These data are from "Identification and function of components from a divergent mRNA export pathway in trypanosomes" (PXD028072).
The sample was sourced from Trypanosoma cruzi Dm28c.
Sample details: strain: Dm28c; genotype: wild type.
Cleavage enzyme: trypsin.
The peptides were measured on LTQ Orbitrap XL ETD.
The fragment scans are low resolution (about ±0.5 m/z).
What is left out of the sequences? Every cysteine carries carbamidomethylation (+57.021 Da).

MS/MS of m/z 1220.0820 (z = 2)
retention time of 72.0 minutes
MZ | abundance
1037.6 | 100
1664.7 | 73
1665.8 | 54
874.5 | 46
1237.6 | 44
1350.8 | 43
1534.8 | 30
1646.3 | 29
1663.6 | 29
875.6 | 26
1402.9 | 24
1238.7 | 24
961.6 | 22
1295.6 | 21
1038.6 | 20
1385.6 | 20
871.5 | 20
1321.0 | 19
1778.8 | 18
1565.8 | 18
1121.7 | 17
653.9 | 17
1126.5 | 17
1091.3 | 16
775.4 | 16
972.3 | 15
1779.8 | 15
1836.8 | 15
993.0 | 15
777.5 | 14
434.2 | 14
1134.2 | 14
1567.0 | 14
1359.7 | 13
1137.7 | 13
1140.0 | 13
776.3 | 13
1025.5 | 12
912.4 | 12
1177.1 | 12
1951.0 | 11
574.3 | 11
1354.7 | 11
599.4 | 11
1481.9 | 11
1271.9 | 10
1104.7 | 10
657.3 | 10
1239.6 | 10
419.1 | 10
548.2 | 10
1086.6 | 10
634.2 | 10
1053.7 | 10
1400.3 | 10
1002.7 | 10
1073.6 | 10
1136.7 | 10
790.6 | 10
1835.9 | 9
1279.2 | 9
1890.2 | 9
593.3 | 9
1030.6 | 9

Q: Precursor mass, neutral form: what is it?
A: 2438.149 Da, from (m/z − 1.00728) × 2.

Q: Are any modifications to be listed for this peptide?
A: No, none to report.

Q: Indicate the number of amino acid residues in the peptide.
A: Peptide length = 21 residues.

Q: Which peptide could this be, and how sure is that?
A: FIDLDGDPSEITVYVIDEDQR
Confidence in the match: almost certain

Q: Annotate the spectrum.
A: 1037.6 (y(8)), 1664.7 (b(15)), 1665.8 (b(15) iso1), 874.5 (y(7)), 1237.6 (y(10)), 1350.8 (y(11)), 875.6 (y(7) iso1), 1402.9 (b(13)), 1238.7 (y(10) iso1), 1038.6 (y(8) iso1), 1778.8 (y(15)), 1565.8 (b(14)), 775.4 (y(6)), 1779.8 (y(15) iso1), 1951.0 (y(17)), 1136.7 (y(9)), 1835.9 (y(16))

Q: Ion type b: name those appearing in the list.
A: b13, b14 and b15.

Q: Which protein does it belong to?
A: C2 domain-containing protein (TCDM_06709, V5BG00), residues 513 to 533.

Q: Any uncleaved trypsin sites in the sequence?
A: No missed sites.

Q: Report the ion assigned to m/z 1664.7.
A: What appears at m/z 1664.7 is b(15), namely the first 15 residues (FIDLDGDPSEITVYV), charge 1+.